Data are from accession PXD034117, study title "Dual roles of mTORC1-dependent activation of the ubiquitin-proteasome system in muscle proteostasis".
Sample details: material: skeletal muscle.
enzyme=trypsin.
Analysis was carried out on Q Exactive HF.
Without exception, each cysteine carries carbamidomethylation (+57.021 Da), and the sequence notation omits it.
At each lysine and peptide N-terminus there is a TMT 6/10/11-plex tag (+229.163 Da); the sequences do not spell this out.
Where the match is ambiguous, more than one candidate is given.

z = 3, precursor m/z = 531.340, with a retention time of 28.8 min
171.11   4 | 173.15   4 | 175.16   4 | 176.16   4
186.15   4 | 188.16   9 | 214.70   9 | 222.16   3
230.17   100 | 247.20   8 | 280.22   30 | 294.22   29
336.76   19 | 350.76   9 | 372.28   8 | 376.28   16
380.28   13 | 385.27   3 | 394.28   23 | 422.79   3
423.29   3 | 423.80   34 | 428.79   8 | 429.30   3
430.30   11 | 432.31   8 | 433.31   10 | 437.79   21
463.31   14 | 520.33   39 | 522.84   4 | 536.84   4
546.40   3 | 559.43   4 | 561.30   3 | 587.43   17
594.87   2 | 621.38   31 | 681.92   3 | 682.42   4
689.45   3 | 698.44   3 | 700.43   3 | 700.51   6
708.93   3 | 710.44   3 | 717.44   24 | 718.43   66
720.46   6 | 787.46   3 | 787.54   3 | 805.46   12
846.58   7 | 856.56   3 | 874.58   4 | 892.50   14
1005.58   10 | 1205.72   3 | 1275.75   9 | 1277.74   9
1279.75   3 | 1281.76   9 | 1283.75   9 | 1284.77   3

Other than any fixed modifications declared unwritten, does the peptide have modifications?
No modifications to list.

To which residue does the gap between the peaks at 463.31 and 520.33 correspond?
Here the gap is 57.02, a match for glycine (G) with its residue mass of 57.02.

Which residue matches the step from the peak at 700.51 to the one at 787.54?
The gap amounts to 87.03; the matching residue is serine (S) at residue mass 87.03.

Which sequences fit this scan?
KISSPTGSK
Match confidence: 0.99
Next best: nothing close

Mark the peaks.
230.17 whole tag, 294.22 b1++, 350.76 b2++, 376.28 y1, 385.27 b3-H2O++, 394.28 b3++, 428.79 b4-H2O++, 437.79 b4++, 463.31 y2, 520.33 y3, 536.84 b6++, 559.43 a1, 587.43 b1, 621.38 y4, 700.51 b2, 718.43 y5, 787.46 y6-H2O, 787.54 b3, 805.46 y6, 846.58 a4, 874.58 b4, 892.50 y7, 1005.58 y8

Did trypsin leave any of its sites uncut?
The number of missed sites is 1: after K1.

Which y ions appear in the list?
y1, y2, y3, y4, y5, y6, y7 and y8.

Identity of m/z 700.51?
The peak at m/z 700.51 belongs to b2, i.e. the first 2 residues (KI), charge 1+.

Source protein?
Prohibitin-2 (Phb2, O35129), residues 89 to 97.